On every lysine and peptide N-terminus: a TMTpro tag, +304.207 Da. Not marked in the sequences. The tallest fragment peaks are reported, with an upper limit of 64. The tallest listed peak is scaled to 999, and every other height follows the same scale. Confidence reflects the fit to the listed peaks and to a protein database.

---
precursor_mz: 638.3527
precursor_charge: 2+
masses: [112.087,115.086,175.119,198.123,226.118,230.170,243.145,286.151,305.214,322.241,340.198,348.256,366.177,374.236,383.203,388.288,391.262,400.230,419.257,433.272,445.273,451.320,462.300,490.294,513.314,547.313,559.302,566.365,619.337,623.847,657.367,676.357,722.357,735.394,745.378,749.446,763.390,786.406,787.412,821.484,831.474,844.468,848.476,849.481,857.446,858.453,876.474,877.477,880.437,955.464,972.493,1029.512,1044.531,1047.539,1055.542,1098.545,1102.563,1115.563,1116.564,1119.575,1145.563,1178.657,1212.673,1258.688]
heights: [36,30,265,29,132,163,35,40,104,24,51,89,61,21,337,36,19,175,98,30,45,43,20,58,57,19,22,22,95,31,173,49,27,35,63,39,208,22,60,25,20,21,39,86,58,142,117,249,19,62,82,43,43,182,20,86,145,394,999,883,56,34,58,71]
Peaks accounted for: y1 = 175.119 | y3 = 400.230 | y4 = 513.314 | y6 = 657.367 | y7 = 786.406 | y8 = 857.446 | b1 = 419.257 | b2 = 490.294 | b3 = 619.337 | b4 = 676.357 | b5 = 763.390 | b6 = 876.474 | y2-NH3 = 286.151 | y3-NH3 = 383.203 | b5-H2O = 745.378 | a1 = 391.262 | a2 = 462.300 | a5 = 735.394 | a6 = 848.476 | imm R-NH3 = 112.087 | tag ion = 305.214
Matches:
#1 NAEGSLPQR (99%)
Modified residues: only the fixed ones
Molecular formula: C47[13C]7H91N15[15N]2O18
Intensity explained: 30%
Bond coverage: 7 of 8
Neutral mass: 1274.691 Da

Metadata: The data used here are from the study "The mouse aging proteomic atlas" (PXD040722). In terms of species, the sample is from Mus musculus. Recorded for this sample: strain: C57BL/6J; genotype: wild type; mixed in run: ages 6, 15, 24 and 30 months. The proteins underwent trypsin digestion. The instrument was Orbitrap Fusion Lumos.